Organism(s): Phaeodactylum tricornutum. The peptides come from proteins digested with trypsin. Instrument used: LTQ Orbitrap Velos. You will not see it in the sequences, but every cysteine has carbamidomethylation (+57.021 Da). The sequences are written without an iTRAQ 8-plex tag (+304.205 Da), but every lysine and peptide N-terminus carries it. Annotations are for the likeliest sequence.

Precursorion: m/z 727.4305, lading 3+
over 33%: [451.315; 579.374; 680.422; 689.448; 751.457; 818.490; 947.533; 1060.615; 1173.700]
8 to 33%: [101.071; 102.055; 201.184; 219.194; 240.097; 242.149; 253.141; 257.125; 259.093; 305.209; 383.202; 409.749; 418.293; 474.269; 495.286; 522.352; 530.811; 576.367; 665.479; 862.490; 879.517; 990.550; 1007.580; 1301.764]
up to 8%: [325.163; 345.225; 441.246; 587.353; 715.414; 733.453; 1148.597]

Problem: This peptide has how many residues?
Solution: Number of residues: 15.

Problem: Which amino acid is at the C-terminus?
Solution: That is lysine (K).

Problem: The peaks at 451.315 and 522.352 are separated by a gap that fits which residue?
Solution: The gap is 71.037, which matches alanine (A), residue mass 71.037.

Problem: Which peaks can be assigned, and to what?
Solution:
451.315  y1 +K
522.352  y2 +A
579.374  y3 +G
680.422  y4 +T
751.457  y5 +A
879.517  y6 +Q
1007.580  y7 +Q
418.293  b1 +L
576.367  b3 +SA
689.448  b4 +I
818.490  b5 +E
947.533  b6 +E
1060.615  b7 +L
1173.700  b8 +L
1301.764  b9 +Q
733.453  y5-H2O
862.490  y6-NH3
990.550  y7-NH3
495.286  y7-H2O^2
242.149  int(LQ)
257.125  int(QQ)
259.093  int(EE)
441.246  int(LQQA)
101.071  imm. Q
102.055  imm. E
305.209  whole tag

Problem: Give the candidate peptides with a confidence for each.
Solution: LSAIEELLQQATGAK
Confidence: very high
Runners-up: none

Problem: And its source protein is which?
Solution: SET domain-containing protein (PHATRDRAFT_43311, B7FRU2), residues 405 to 419.

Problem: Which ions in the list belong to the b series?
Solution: b1, b3, b4, b5, b6, b7, b8 and b9.